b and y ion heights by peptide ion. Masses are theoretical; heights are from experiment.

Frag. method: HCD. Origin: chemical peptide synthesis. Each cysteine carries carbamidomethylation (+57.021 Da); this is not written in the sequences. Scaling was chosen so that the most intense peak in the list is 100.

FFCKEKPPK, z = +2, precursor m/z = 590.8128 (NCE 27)
1033.550 [4.00] y8, 937.460 [15.00] b7, 886.482 [66.02] y7, 840.407 [46.00] b6, 726.451 [37.01] y6
712.312 [37.01] b5, 598.356 [27.00] y5, 583.270 [9.00] b4, 517.279 [49.00] y8 2+, 469.313 [22.00] y4
469.234 [6.00] b7 2+, 455.175 [27.00] b3, 443.744 [79.98] y7 2+, 341.218 [100.00] y3, 295.144 [28.00] b2
244.166 [26.00] y2, 147.113 [9.00] y1

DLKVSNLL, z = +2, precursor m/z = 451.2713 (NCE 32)
770.441 [22.00] b7, 673.424 [21.00] y6, 657.357 [77.98] b6, 543.314 [20.00] b5, 456.282 [40.99] b4
357.213 [16.00] b3, 245.186 [17.00] y2, 229.118 [11.00] b2, 132.102 [100.00] y1

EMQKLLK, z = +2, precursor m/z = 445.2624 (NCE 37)
760.475 [5.00] y6, 743.412 [2.00] b6, 630.328 [9.00] b5, 629.434 [20.00] y5, 517.244 [2.00] b4
501.376 [24.00] y4, 389.149 [5.00] b3, 380.741 [5.00] y6 2+, 373.281 [34.01] y3, 261.090 [6.00] b2
260.197 [50.98] y2, 147.113 [100.00] y1

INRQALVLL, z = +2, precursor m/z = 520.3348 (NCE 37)
926.578 [2.00] y8, 908.568 [11.00] b8, 812.535 [2.00] y7, 795.484 [91.02] b7, 696.415 [100.00] b6
583.331 [41.99] b5, 512.294 [5.00] b4, 384.235 [13.00] b3, 348.711 [2.00] b6 2+, 292.169 [5.00] b5 2+
256.651 [1.00] b4 2+, 245.186 [30.00] y2, 228.134 [1.00] b2, 132.102 [16.00] y1

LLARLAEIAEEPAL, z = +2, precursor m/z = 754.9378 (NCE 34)
1209.684 [62.99] b11, 1080.641 [28.00] b10, 951.599 [16.00] b9, 880.561 [16.00] b8, 767.477 [25.00] b7
638.435 [5.00] b6, 567.398 [1.00] b5, 540.824 [2.00] b10 2+, 476.303 [3.00] b9 2+, 454.314 [4.00] b4
440.784 [3.00] b8 2+, 429.234 [3.00] y4, 384.242 [3.00] b7 2+, 300.192 [100.00] y3, 227.175 [2.00] b2
203.139 [18.01] y2, 132.102 [3.00] y1

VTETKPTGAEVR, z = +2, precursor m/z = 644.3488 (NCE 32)
1188.622 [2.00] y11, 1087.574 [7.00] y10, 1014.510 [2.00] b10, 958.532 [10.00] y9, 857.484 [10.00] y8
729.389 [100.00] y7, 632.336 [3.00] y6, 594.815 [14.00] y11 2+, 544.291 [5.00] y10 2+, 531.289 [2.00] y5
479.769 [5.00] y9 2+, 431.214 [7.00] b4, 429.246 [4.00] y8 2+, 403.230 [2.00] y3, 365.198 [2.00] y7 2+
330.166 [3.00] b3, 274.187 [11.00] y2, 201.123 [6.00] b2, 175.119 [4.00] y1

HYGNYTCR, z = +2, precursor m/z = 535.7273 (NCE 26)
933.388 [68.99] y7, 896.336 [1.00] b7, 770.325 [100.00] y6, 736.305 [2.00] b6, 713.304 [6.00] y5
635.257 [3.00] b5, 599.261 [4.00] y4, 472.194 [2.00] b4, 467.198 [4.00] y7 2+, 436.197 [3.00] y3
358.151 [2.00] b3, 301.130 [56.98] b2, 175.119 [3.00] y1

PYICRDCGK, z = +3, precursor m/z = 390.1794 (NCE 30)
908.408 [14.00] y7, 795.324 [68.99] y6, 635.293 [9.00] y5, 536.239 [100.00] y8 2+, 479.192 [4.00] y4
454.707 [83.01] y7 2+, 403.187 [2.00] b6 2+, 398.165 [23.00] y6 2+, 364.165 [30.00] y3, 261.123 [15.00] b2
204.134 [14.00] y2, 147.113 [13.00] y1

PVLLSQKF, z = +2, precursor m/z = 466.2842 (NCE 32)
834.508 [27.00] y7, 735.440 [71.00] y6, 622.356 [34.01] y5, 509.272 [34.01] y4, 422.240 [15.00] y3
310.213 [52.00] b3, 294.181 [60.99] y2, 197.128 [100.00] b2, 166.086 [79.00] y1